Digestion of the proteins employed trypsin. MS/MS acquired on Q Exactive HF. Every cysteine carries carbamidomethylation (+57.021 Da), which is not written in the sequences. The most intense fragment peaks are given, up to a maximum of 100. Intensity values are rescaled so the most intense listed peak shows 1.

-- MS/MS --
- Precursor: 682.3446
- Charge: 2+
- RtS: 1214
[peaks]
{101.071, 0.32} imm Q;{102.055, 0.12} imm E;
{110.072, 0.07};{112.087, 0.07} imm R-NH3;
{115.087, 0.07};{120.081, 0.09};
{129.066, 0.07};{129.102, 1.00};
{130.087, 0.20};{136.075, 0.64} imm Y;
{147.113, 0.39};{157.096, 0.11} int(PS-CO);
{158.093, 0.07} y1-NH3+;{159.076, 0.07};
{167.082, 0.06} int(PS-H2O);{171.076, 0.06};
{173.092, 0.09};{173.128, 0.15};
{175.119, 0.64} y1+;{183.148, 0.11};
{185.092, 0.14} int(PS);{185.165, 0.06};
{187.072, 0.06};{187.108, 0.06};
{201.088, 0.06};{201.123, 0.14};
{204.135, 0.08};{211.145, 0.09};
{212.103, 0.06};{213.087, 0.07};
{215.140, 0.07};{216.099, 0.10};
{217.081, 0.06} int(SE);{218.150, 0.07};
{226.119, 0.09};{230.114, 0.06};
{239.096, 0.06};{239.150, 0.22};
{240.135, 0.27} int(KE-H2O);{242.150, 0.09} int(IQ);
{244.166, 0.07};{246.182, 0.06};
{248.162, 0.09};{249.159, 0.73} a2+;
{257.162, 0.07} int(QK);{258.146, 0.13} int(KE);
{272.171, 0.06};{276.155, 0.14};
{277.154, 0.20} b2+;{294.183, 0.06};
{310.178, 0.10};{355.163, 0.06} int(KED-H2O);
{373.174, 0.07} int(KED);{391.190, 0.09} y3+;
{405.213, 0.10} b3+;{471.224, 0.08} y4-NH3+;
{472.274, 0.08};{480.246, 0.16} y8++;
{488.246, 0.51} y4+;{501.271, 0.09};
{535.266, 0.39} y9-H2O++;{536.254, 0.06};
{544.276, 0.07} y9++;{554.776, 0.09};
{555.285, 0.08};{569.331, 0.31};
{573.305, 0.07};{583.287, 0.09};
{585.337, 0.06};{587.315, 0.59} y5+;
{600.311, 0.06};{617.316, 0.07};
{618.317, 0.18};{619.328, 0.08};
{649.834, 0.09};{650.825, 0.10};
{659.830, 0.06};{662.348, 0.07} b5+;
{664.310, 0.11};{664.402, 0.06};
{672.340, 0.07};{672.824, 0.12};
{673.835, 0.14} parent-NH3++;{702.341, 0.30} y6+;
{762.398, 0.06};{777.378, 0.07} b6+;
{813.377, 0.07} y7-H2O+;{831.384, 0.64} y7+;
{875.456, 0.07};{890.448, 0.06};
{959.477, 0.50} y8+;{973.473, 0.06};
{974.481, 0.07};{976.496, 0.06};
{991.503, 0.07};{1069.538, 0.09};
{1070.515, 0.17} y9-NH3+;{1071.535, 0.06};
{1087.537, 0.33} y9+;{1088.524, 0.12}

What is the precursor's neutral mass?
First m/z − 1.00728, then × 2: 1362.675 Da.

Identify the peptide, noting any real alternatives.
YIQKEDVPSER
Est. probability: 99%

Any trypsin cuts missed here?
It contains 1, located after K4.